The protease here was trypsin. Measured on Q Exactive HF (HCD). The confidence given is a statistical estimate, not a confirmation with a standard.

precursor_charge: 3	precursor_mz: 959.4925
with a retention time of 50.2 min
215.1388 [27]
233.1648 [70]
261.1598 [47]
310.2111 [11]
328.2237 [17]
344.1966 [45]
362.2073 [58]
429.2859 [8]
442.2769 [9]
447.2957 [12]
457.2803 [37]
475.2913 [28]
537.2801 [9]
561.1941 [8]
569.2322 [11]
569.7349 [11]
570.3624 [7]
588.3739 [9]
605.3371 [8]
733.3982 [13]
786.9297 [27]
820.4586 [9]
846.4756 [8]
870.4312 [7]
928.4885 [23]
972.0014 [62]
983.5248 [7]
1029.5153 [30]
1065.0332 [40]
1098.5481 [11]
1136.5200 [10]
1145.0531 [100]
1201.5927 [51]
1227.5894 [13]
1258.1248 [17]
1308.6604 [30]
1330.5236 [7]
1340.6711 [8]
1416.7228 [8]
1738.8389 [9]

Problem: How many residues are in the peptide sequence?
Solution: Residues: 26.

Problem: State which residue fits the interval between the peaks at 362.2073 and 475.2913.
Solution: The spacing comes out at 113.0840. That corresponds to leucine or isoleucine (L/I), residue mass 113.0841.

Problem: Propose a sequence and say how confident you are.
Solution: FITLLC(cam)ADSPADRPSASDLIQYPAVR
How sure: 0.99

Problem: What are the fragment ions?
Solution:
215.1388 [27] int. IT
233.1648 [70] a2
261.1598 [47] b2
310.2111 [11] int. ITL-H2O
328.2237 [17] int. ITL
344.1966 [45] b3-H2O
362.2073 [58] b3
429.2859 [8] unassigned
442.2769 [9] y4
447.2957 [12] a4
457.2803 [37] b4-H2O
475.2913 [28] b4
537.2801 [9] int. PADRP
561.1941 [8] unassigned
569.2322 [11] unassigned
569.7349 [11] unassigned
570.3624 [7] b5-H2O
588.3739 [9] b5
605.3371 [8] y5
733.3982 [13] y6
786.9297 [27] y14++
820.4586 [9] unassigned
846.4756 [8] y7
870.4312 [7] unassigned
928.4885 [23] y17++
972.0014 [62] y18++
983.5248 [7] unassigned
1029.5153 [30] y19++
1065.0332 [40] y20++
1098.5481 [11] unassigned
1136.5200 [10] unassigned
1145.0531 [100] y21++
1201.5927 [51] y22++
1227.5894 [13] unassigned
1258.1248 [17] y23++
1308.6604 [30] y24++
1330.5236 [7] unassigned
1340.6711 [8] unassigned
1416.7228 [8] unassigned
1738.8389 [9] unassigned

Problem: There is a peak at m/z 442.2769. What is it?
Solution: At m/z 442.2769: y4, corresponding to the last 4 residues (PAVR), charge 1+.

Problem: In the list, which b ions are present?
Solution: b2, b3, b4 and b5.

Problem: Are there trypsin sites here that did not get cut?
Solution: Missed cleavages: none.

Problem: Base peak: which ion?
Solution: m/z 1145.0531: y21++, the last 21 residues (CADSPADRPSASDLIQYPAVR), charge 2+.